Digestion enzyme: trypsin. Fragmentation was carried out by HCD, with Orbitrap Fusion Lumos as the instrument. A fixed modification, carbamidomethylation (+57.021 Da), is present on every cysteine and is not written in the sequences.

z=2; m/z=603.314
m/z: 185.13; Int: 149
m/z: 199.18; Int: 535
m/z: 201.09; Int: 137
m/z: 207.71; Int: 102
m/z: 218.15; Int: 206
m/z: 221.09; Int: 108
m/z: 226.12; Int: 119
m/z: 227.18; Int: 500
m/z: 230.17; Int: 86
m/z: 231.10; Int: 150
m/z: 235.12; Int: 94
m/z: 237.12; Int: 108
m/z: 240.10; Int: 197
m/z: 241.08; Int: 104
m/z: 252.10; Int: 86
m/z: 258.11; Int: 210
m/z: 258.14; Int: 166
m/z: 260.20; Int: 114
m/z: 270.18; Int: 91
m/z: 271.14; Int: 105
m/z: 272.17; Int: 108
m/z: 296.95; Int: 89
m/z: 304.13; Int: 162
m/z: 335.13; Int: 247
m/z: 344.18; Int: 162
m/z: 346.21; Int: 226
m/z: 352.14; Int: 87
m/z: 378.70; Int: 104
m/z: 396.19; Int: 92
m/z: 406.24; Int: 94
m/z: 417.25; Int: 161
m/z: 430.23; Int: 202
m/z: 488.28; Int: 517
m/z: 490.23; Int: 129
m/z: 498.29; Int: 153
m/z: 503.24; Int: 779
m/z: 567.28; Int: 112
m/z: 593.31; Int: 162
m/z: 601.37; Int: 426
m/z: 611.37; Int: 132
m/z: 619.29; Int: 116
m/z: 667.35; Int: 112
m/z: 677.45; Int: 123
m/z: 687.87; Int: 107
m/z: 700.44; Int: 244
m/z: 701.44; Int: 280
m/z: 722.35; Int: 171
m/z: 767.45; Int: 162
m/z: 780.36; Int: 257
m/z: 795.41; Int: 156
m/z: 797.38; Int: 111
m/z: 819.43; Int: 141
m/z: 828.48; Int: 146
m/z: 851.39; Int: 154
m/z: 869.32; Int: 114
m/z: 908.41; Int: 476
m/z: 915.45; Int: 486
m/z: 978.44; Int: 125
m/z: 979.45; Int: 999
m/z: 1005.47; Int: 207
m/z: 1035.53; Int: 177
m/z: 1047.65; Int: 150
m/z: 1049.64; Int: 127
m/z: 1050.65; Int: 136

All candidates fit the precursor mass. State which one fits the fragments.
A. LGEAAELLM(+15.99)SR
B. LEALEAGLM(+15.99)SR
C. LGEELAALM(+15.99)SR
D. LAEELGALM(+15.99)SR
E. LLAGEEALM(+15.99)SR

E fits best. Looking at matched b and y ions, we get 1 for A, 0 for B, 2 for C, 2 for D and 7 for E.

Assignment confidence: secure
Assigned peaks: 199.18 = a2; 227.18 = b2; 240.10 = internal-AGE-H2O; 258.11 = internal-AGE; 490.23 = y9 2+; 593.31 = y5; 722.35 = y6; 851.39 = y7; 908.41 = y8; 915.45 = y9-CH4SO; 979.45 = y9